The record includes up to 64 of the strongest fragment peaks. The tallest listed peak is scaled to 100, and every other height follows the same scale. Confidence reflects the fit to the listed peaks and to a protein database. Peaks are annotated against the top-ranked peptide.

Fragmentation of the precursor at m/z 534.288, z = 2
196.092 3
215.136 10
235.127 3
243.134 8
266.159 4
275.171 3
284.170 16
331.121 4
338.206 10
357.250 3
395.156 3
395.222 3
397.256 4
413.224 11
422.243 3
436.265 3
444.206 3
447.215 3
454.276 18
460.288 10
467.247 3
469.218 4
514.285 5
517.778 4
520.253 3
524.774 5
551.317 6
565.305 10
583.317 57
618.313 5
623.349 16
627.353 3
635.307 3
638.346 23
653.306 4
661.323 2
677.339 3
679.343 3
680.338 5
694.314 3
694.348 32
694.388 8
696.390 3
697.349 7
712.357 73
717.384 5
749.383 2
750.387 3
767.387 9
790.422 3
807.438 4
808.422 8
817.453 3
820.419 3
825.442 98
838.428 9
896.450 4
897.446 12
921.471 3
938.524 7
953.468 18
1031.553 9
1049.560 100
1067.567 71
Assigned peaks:
y7: 825.442
y6: 712.357
parent: 1067.567
y5: 583.317
y6-H2O: 694.348
y4: 454.276
y2: 284.170
y7^2+: 413.224
y5-H2O: 565.305
a2: 215.136
b3-H2O: 338.206
y7-NH3: 808.422
b2: 243.134
y8: 938.524
y7-H2O: 807.438
y2-H2O: 266.159
b6-H2O: 653.306
y3: 397.256
b8: 921.471
b4-H2O: 467.247
y4-H2O: 436.265
Top hit: EILEEGLHK [0.99]
PTMs: none
Formula: C47H78N12O16
Monoisotopic mass: 1066.5659 Da
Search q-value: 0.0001
From protein: Alanine--glyoxylate aminotransferase 1 (AGX1, P43567)
Position in protein: 273-281
Species: Saccharomyces cerevisiae
Observed mass: 1066.561 Da
Order not fixed by the main ion series: none

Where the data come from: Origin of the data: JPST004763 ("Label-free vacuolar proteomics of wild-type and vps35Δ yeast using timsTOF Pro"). This sample is of Saccharomyces cerevisiae origin. Sample conditions: strain: BY4741; material: isolated vacuoles; genotype: vps35 deletion; time: stationary phase. Proteins were proteolysed with trypsin. Instrument for these spectra: timsTOF Pro.